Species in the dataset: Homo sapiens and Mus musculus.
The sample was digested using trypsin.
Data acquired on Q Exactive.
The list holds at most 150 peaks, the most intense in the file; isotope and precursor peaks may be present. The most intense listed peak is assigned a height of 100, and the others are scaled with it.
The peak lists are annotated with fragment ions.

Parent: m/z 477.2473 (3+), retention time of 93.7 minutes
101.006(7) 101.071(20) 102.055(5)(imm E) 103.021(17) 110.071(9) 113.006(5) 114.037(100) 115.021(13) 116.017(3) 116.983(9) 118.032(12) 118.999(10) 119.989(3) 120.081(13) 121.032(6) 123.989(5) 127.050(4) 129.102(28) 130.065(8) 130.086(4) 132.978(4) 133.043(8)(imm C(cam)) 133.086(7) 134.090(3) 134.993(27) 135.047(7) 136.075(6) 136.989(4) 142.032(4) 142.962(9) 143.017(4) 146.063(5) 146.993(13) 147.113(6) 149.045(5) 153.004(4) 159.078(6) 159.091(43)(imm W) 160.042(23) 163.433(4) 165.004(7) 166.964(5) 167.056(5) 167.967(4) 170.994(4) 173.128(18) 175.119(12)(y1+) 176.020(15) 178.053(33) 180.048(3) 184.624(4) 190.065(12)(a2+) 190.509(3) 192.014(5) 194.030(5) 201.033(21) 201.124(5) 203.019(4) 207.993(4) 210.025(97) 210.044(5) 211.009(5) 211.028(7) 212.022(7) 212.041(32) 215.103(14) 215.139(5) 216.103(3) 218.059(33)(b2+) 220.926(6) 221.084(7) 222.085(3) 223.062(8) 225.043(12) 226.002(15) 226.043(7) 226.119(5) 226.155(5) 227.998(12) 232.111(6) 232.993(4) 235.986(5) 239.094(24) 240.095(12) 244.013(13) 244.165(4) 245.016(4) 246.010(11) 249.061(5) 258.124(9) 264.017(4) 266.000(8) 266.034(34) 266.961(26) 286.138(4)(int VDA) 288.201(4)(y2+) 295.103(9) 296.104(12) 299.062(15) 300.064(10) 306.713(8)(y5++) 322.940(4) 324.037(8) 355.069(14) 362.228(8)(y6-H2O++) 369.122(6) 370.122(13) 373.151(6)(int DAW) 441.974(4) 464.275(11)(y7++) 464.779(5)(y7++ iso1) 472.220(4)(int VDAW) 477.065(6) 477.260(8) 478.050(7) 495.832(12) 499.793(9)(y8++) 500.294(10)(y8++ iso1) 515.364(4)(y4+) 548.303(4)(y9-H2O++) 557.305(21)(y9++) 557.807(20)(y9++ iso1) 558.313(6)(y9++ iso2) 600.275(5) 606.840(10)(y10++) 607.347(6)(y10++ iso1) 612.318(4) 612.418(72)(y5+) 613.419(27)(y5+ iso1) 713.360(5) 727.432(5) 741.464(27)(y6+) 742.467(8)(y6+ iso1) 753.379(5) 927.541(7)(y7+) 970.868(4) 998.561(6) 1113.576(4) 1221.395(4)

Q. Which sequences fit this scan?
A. GC[+57.0215]VDAWEPKVLR [0.99]